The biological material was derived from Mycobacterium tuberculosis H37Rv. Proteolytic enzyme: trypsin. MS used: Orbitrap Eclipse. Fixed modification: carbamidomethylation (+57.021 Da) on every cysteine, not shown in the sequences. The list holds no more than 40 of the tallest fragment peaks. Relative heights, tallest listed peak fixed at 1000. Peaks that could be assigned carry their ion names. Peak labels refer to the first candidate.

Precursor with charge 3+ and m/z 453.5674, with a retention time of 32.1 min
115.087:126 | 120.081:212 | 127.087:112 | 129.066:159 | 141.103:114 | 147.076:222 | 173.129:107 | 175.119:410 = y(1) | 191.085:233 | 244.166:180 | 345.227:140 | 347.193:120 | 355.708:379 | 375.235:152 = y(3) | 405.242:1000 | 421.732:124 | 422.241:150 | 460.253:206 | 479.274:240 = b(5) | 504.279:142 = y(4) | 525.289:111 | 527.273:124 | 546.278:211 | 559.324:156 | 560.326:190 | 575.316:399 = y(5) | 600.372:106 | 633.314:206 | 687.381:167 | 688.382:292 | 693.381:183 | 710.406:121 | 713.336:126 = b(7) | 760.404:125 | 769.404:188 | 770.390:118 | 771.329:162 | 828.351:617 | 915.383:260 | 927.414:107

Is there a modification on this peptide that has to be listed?
Yes. The peptide carries the following: oxidation on M6.

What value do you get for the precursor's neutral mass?
Applying (m/z − 1.00728) × 3 yields 1357.680 Da.

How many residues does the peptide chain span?
Number of residues: 13.

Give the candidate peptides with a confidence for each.
RPPAGM(+15.99)SAAELSR (secure, 99%)
Probably mixed in: M(+15.99)AQVDVAR (2+, m/z 453.23): y(3) 345.227, y(4) 460.253, y(5) 559.324, y(6) 687.381